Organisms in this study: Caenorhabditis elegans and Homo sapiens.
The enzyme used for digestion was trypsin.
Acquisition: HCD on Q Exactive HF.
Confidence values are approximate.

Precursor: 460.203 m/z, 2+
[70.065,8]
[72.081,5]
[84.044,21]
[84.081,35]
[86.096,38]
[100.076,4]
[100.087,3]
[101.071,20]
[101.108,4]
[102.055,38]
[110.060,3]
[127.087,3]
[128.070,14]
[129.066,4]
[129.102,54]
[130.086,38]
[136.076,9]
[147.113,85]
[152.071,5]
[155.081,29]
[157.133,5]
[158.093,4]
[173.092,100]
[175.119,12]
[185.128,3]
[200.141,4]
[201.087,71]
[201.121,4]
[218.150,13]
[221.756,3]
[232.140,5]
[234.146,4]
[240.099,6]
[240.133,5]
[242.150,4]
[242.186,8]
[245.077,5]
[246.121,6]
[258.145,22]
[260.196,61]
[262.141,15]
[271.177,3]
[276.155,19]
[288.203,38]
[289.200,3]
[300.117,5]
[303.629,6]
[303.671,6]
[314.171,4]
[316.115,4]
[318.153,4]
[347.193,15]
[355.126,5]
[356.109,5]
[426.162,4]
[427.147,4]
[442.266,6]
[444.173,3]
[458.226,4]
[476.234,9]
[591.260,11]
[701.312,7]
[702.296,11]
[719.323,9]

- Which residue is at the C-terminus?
  K, that is, lysine.

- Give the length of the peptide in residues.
  A total of 8 residues.

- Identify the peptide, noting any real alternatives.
    AEQDEAEK (prob. 0.99)

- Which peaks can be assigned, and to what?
  147.11: y1; 276.16: y2; 347.19: y3; 476.23: y4; 591.26: y5; 719.32: y6; 201.09: b2; 444.17: b4; 129.10: y1-H2O; 130.09: y1-NH3; 258.15: y2-H2O; 458.23: y4-H2O; 701.31: y6-H2O; 702.30: y6-NH3; 426.16: b4-H2O; 427.15: b4-NH3; 173.09: a2; 245.08: DE internal; 316.12: DEA internal; 84.04: imm E-H2O; 84.08: imm K-NH3; 101.07: imm Q; 101.11: imm K; 102.06: imm E

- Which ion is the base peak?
  m/z 173.092 is labelled a2, which refers to the first 2 residues (AE), charge 1+, minus CO.